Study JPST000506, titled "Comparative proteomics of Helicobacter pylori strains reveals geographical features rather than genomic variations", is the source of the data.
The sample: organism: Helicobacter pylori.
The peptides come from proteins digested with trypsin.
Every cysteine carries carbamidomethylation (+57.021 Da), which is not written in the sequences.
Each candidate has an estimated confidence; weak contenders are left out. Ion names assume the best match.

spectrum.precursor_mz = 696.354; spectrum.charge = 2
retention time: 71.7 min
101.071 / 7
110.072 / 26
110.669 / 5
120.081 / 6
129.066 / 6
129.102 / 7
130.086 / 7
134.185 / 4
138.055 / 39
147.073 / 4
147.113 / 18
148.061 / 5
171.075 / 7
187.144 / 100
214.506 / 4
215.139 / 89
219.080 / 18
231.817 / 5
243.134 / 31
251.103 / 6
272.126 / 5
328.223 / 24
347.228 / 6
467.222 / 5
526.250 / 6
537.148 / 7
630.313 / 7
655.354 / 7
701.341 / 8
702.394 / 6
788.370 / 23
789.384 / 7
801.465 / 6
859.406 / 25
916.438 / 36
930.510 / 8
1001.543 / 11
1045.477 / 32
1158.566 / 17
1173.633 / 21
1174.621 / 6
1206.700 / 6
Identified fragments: y1 = 147.113; y6 = 702.394; y7 = 801.465; y8 = 930.510; y9 = 1001.543; y11 = 1173.633; b2 = 219.080; y1-H2O = 129.102; y1-NH3 = 130.086; Imm-H = 110.072; Imm-F = 120.081
Top hit: AM(ox)TAAEVHFLSAK
How sure: confident, 99%
Elemental formula: C61H98N16O19S
Calculated monoisotopic mass: 1390.6915 Da
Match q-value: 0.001
Order not shown by the fragments: A1-M2, T3-A4, H8-A12